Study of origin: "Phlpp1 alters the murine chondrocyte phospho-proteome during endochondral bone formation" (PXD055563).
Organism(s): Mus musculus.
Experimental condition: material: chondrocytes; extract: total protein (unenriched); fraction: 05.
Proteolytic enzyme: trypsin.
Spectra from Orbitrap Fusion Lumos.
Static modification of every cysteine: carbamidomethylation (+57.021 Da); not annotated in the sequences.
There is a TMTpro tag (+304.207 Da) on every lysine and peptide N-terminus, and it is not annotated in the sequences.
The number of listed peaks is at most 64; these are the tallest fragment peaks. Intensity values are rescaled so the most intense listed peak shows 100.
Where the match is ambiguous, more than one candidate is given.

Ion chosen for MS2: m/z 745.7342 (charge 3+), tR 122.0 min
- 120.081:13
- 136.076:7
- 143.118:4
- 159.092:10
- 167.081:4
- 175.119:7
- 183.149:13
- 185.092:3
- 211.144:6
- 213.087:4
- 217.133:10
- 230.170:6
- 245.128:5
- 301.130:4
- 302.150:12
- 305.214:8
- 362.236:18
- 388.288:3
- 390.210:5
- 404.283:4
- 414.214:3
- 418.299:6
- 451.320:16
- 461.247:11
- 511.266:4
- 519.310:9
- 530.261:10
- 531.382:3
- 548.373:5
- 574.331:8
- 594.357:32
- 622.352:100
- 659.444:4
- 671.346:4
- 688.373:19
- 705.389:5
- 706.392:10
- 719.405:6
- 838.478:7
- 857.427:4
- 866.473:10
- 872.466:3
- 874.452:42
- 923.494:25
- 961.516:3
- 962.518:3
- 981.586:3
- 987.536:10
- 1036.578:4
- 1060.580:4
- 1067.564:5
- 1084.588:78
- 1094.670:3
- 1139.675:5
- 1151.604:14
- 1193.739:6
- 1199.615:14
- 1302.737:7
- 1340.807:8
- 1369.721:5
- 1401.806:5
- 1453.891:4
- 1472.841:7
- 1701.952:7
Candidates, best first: {"GPYPFGIDPIWNLATNR": "99%"}
PTMs: only the fixed ones
Formula: C99[13C]7H156N24[15N]2O27
Precursor error: -0.0 ppm
From protein: V-type proton ATPase 116 kDa subunit a 2 (Atp6v0a2, P15920)
Protein positions: 527-543
Observed mass: 2234.181 Da
What each peak is:
- 120.081:13 imm(F)
- 136.076:7 imm(Y)
- 143.118:4 unknown
- 159.092:10 imm(W)
- 167.081:4 unknown
- 175.119:7 y(1)
- 183.149:13 internal-PI-CO
- 185.092:3 internal-DP-CO
- 211.144:6 internal-PI
- 213.087:4 internal-DP
- 217.133:10 internal-PF-CO
- 230.170:6 unknown
- 245.128:5 internal-PF
- 301.130:4 internal-WN
- 302.150:12 internal-PFG
- 305.214:8 intact tag
- 362.236:18 b(1)
- 388.288:3 unknown
- 390.210:5 y(3)
- 404.283:4 unknown
- 414.214:3 internal-IWN
- 418.299:6 unknown
- 451.320:16 unknown
- 461.247:11 y(4)
- 511.266:4 internal-PIWN
- 519.310:9 unknown
- 530.261:10 internal-PFGID
- 531.382:3 unknown
- 548.373:5 unknown
- 574.331:8 y(5)
- 594.357:32 a(3)
- 622.352:100 b(3)
- 659.444:4 unknown
- 671.346:4 y(6)-NH3
- 688.373:19 y(6)
- 705.389:5 unknown
- 706.392:10 unknown
- 719.405:6 b(4)
- 838.478:7 a(5)
- 857.427:4 y(7)-NH3
- 866.473:10 b(5)
- 872.466:3 unknown
- 874.452:42 y(7)
- 923.494:25 b(6)
- 961.516:3 unknown
- 962.518:3 unknown
- 981.586:3 unknown
- 987.536:10 y(8)
- 1036.578:4 b(7)
- 1060.580:4 unknown
- 1067.564:5 y(9)-NH3
- 1084.588:78 y(9)
- 1094.670:3 unknown
- 1139.675:5 unknown
- 1151.604:14 b(8)
- 1193.739:6 unknown
- 1199.615:14 y(10)
- 1302.737:7 unknown
- 1340.807:8 unknown
- 1369.721:5 y(12)
- 1401.806:5 unknown
- 1453.891:4 unknown
- 1472.841:7 unknown
- 1701.952:7 unknown